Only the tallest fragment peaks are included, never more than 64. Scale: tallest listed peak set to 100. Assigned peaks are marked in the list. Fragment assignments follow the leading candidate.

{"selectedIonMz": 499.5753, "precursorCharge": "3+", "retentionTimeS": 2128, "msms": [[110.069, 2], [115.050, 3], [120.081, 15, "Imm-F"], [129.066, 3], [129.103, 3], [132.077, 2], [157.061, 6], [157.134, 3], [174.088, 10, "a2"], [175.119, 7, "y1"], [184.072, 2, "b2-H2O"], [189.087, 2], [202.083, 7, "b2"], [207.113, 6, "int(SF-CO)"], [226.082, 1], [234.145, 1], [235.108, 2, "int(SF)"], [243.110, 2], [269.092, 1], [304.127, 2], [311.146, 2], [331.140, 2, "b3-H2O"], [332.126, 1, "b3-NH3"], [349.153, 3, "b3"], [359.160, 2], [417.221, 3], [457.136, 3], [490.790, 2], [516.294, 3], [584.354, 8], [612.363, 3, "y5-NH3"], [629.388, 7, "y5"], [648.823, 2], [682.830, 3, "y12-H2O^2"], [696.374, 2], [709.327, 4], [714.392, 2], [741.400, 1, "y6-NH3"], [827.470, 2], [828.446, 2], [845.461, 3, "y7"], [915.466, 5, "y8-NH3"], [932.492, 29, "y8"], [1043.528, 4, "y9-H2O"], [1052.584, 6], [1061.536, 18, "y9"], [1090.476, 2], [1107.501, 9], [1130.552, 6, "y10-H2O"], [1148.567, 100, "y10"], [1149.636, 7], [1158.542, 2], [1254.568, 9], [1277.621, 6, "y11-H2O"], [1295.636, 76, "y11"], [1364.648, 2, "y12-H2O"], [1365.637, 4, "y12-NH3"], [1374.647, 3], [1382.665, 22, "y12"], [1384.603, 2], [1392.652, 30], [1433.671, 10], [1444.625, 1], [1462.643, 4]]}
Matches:
1) NSFSESSELGQRR (99%)
Modified residues: none
Molecular formula: C60H97N21O24
Calculated monoisotopic mass: 1495.7015 Da
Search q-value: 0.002
Source protein: Zinc finger matrin-type protein 3 (ZMAT3, Q9HA38)
Location: 183-195
Protein's organism: Homo sapiens
Measured neutral mass: 1495.704 Da
Residues whose order the peaks leave open: S7-E8, L9-R12

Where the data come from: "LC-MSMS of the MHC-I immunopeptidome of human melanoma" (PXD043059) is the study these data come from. Material from Homo sapiens was analysed. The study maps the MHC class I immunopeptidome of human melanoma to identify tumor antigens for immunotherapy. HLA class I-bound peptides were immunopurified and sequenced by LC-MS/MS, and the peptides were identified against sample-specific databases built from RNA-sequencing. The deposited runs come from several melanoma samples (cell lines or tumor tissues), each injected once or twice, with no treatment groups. Sample details: extract: MHC class I immunoprecipitated peptides. The peptides were analyzed without enzymatic digestion. These spectra were measured on orbitrap.